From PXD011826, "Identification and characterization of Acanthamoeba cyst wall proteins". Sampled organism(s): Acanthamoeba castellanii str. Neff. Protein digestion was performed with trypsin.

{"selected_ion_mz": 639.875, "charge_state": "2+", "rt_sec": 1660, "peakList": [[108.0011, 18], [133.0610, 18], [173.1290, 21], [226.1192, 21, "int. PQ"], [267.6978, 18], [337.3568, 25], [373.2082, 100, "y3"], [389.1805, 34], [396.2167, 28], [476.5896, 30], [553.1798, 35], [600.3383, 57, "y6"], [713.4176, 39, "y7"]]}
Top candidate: GLGPQLIGVAPEK
Estimated probability: 90%
Runners-up: none close
Matched intensity: 49% | Cleavages seen: 3 of 12 | Organism: Acanthamoeba castellanii | Order not shown by the fragments: G1-L6, G8-A10, P11-K13